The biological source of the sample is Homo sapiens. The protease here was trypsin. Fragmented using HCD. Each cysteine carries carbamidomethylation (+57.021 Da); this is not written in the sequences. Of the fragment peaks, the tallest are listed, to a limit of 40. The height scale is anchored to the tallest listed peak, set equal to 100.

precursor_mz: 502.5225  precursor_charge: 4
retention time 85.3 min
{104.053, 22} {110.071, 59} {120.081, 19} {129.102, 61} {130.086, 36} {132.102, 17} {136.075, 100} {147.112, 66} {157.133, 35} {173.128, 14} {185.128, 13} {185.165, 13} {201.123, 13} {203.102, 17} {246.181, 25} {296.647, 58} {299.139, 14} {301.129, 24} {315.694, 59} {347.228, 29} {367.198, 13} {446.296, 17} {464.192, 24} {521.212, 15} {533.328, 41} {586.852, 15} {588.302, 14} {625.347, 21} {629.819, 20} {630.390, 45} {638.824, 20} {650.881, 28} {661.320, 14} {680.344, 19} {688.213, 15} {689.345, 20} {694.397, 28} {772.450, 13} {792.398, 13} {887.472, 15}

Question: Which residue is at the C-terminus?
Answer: Lysine, symbol K.

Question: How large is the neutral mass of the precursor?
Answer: 2006.061 Da, where the mass equals 4 times (m/z − 1.00728).

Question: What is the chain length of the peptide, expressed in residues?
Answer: Residue count: 19.

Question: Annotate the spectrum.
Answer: 110.071 -> Imm-H, 129.102 -> y1-18, 130.086 -> y1-17, 136.075 -> Imm-Y, 147.112 -> y1, 157.133 -> int. AL-28, 173.128 -> int. VT-28, 185.128 -> int. AL, 201.123 -> int. VT, 203.102 -> int. TT, 246.181 -> y2, 299.139 -> a2, 301.129 -> int. YH, 315.694 -> y6^2, 347.228 -> y3, 446.296 -> y4, 464.192 -> b3, 521.212 -> b4, 533.328 -> y5, 586.852 -> y11^2, 588.302 -> b11^2, 629.819 -> b12-18^2, 638.824 -> b12^2, 650.881 -> y13^2, 680.344 -> b13-18^2, 689.345 -> b13^2, 694.397 -> y14^2, 772.450 -> y16^2

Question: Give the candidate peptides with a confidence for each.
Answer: YYHGVSGALRATTPSVTVK (prob. 99%)

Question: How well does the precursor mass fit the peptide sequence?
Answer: Against the calculated m/z of 502.5219, the error is +1.2 ppm.

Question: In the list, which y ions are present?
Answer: y1, y2, y3, y4, y5, y6, y11, y13, y14 and y16.